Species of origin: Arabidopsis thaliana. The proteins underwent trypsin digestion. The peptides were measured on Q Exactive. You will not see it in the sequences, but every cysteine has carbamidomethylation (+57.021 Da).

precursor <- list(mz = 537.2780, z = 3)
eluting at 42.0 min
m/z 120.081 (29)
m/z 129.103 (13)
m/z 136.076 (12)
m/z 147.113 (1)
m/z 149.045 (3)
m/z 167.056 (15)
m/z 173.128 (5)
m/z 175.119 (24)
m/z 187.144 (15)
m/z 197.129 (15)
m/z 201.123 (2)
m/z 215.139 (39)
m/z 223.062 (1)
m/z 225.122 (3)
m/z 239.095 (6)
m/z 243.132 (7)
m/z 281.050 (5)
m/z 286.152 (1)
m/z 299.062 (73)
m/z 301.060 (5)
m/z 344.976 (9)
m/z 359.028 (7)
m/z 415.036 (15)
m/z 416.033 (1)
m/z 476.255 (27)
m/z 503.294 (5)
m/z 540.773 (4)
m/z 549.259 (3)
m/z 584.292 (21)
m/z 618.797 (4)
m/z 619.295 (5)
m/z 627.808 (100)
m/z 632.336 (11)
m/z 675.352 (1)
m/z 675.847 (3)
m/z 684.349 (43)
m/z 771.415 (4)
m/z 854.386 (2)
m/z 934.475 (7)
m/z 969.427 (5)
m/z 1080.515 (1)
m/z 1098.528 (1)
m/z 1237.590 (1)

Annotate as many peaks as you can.
175.119,y1
503.294,y4
632.336,y5
476.255,y7++
540.773,y8++
584.292,y9++
627.808,y10++
684.349,y11++
243.132,b2
286.152,y2-NH3
771.415,y6-NH3
934.475,y7-NH3
1237.590,y10-NH3
618.797,y10-H2O++
619.295,y10-NH3++
225.122,b2-H2O
215.139,a2
173.128,int. IS-CO
201.123,int. IS
136.076,imm. Y

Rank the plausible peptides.
1) ELISSEYRETVQR | firm

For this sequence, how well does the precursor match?
The deviation from the calculated m/z of 537.2775 is +0.9 ppm.

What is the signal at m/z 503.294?
Ion: y4. m/z: 503.294. Corresponds to the last 4 residues (TVQR), charge 1+.

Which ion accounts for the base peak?
The signal at m/z 627.808 is annotated y10++: the last 10 residues (SSEYRETVQR), charge 2+.